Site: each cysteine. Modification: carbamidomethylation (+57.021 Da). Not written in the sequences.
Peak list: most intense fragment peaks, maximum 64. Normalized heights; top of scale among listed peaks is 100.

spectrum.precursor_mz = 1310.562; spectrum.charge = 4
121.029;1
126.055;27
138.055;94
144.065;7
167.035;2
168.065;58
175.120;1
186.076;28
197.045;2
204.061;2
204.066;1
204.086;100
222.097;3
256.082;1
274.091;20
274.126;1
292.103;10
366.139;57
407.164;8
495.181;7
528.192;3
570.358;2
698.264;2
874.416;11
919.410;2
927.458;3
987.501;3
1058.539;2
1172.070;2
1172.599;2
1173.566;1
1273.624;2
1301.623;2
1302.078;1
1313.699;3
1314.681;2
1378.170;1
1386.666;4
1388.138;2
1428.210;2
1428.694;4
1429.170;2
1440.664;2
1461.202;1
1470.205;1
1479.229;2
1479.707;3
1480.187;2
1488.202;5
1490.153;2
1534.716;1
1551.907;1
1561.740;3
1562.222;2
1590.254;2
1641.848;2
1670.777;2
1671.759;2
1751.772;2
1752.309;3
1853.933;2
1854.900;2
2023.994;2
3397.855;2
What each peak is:
- y1 +R, 175.12
- y8, 874.42
- y9 +L, 987.50
- y10 +A, 1058.54
- y13 +AAL, 1313.70
- y16 +NVD, 1641.85
- y18 +PD, 1853.93
- y18++, 927.46
- y20 +GI, 2023.99
- y23++ +GFD, 1172.07
- b9, 919.41
- HexNAc fragment oxonium, 138.06
- HexNAc fragment oxonium, 144.07
- HexNAc-2H2O oxonium, 168.07
- HexNAc-H2O oxonium, 186.08
- HexNAc oxonium, 204.09
- HexHexNAc oxonium, 366.14
- Hex2HexNAc oxonium, 528.19
- Y0++, 1386.67
- Y1++, 1488.20
- Y3++, 1670.78
- Y4++, 1751.77
Suggested sequence: NISDGFDGIPDNVDAALALPAHSYSGR, glycosylated (about 2467 Da of glycan, composition uncertain) - 90%
Observed mass: 5238.219 Da

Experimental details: Sample from Homo sapiens. The study asks how the expression level of the dominant keratin 14 R125P mutation, which causes epidermolysis bullosa simplex, reshapes the adhesome and matrisome. Integrin adhesion complexes were isolated from isogenic human keratinocyte lines expressing defined ratios of wild-type and mutant K14 and quantified by label-free spectral-count proteomics. Conditions of this sample: material: integrin adhesion complexes from keratinocytes; time: 72 h culture; extract: DTBP-crosslinked integrin adhesion complex isolation, in-gel trypsin digestion. The digesting enzyme was trypsin. For these measurements the instrument was Q Exactive HF.